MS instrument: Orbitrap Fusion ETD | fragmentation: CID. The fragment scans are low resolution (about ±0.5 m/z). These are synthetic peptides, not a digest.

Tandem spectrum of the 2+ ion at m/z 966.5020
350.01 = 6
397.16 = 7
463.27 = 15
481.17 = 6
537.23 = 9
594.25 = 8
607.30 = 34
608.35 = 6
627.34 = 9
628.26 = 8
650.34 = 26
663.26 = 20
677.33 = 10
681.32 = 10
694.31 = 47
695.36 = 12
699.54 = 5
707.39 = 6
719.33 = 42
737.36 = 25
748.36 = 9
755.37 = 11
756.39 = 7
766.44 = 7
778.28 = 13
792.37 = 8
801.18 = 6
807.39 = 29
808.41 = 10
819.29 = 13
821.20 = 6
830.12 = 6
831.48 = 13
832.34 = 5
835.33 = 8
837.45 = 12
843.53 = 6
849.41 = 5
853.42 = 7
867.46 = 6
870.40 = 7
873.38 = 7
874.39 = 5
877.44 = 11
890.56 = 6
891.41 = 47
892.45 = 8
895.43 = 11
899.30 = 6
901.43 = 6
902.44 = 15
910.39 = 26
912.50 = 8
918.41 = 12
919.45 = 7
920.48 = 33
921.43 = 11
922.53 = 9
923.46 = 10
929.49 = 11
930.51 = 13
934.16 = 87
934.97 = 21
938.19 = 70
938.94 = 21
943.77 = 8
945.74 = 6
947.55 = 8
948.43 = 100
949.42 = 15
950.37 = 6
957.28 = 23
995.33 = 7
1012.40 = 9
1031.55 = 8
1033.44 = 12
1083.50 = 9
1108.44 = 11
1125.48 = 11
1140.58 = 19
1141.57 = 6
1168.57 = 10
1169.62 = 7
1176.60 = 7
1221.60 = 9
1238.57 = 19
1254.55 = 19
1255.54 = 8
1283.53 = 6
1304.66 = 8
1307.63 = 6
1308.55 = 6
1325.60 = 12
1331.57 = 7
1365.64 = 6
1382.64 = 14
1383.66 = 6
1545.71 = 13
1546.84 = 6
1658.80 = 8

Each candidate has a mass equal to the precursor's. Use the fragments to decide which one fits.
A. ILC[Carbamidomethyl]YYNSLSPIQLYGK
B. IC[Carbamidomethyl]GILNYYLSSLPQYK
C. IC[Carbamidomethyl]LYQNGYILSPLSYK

Chosen: C (IC[Carbamidomethyl]LYQNGYILSPLSYK). Ion types: b and y; matched: 5 for A, 4 for B and 20 for C.

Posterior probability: 0.99
Annotation:
397.16 y3
607.30 y5
608.35 y5 isotope
650.34 a5
677.33 y6-NH3
694.31 y6
695.36 y6 isotope
792.37 b6
807.39 y7
808.41 y7 isotope
830.12 y14^2+
849.41 b7
902.44 y8-H2O
920.48 y8
921.43 y8 isotope
957.28 precursor-H2O^2+
995.33 b8-NH3
1012.40 b8
1083.50 y9
1108.44 b9-NH3
1125.48 b9
1140.58 y10
1141.57 y10 isotope
1221.60 b10-NH3
1238.57 b10
1254.55 y11
1255.54 y11 isotope
1307.63 b11-H2O
1308.55 b11-NH3
1325.60 b11
1365.64 y12-NH3
1382.64 y12
1383.66 y12 isotope
1545.71 y13
1546.84 y13 isotope
1658.80 y14